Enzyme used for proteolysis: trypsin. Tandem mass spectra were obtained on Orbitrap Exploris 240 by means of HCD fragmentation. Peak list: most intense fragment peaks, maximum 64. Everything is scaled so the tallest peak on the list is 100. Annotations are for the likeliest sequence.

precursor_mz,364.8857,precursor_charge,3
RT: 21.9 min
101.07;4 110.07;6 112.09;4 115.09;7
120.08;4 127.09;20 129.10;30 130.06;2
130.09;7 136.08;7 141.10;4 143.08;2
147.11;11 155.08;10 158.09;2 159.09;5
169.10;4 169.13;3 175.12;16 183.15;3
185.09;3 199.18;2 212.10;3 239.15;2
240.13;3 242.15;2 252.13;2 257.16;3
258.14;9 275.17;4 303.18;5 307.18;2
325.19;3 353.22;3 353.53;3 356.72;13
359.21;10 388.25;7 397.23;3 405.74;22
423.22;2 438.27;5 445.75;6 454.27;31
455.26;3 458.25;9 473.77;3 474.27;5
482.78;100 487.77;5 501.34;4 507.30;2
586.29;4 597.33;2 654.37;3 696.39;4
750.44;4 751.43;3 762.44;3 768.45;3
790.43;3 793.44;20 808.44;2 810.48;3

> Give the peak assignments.
482.78: y8(2+), 454.27: y7(2+), 405.74: y6(2+), 793.44: y6-NH3, 127.09: internal GP-CO, 175.12: y1, 155.08: internal GP, 359.21: parent-NH3(3+), 458.25: y3, 445.75: y7-NH3(2+), 159.09: immonium W, 474.27: y8-NH3(2+), 303.18: y7(3+), 169.10: b2-NH3, 112.09: immonium R-NH3, 696.39: y5-NH3, 397.23: y6-NH3(2+), 810.48: y6, 597.33: y4-NH3, 158.09: y1-NH3, 252.13: internal GPP

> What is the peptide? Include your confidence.
KGPPVRPWR
Assignment confidence: 0.99